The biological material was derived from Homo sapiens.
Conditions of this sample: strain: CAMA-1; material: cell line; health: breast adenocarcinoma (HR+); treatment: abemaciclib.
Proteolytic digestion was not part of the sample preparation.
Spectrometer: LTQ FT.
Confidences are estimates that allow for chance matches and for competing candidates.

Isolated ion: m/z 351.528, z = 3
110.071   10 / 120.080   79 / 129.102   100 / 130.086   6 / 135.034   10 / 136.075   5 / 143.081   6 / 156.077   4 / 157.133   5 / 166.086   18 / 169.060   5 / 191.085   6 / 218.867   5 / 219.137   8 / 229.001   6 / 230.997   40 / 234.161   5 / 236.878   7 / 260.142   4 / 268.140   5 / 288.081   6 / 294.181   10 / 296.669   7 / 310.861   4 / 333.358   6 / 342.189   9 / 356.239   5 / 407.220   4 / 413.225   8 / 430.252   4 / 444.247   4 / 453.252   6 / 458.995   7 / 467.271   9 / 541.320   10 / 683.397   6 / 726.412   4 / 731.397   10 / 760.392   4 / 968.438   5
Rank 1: GQRAKSMKF
Chance of being right: 99%
Chemical formula: C45H77N15O12S
Calculated monoisotopic mass: 1051.5597 Da
Intensity explained: 32%
Taxon: Homo sapiens
Measured neutral mass: 1051.562 Da
Residues the ladder does not order: G1-R3, S6-M7
Labelled peaks:
110.071   10 unknown / 120.080   79 F immonium / 129.102   100 unknown / 130.086   6 unknown / 135.034   10 unknown / 136.075   5 unknown / 143.081   6 unknown / 156.077   4 unknown / 157.133   5 unknown / 166.086   18 y1 / 169.060   5 b2-NH3 / 191.085   6 unknown / 218.867   5 unknown / 219.137   8 unknown / 229.001   6 unknown / 230.997   40 unknown / 234.161   5 unknown / 236.878   7 unknown / 260.142   4 unknown / 268.140   5 unknown / 288.081   6 unknown / 294.181   10 y2 / 296.669   7 unknown / 310.861   4 unknown / 333.358   6 unknown / 342.189   9 b3 / 356.239   5 RAK internal / 407.220   4 unknown / 413.225   8 b4 / 430.252   4 unknown / 444.247   4 b8++ / 453.252   6 unknown / 458.995   7 unknown / 467.271   9 unknown / 541.320   10 b5 / 683.397   6 unknown / 726.412   4 unknown / 731.397   10 unknown / 760.392   4 unknown / 968.438   5 unknown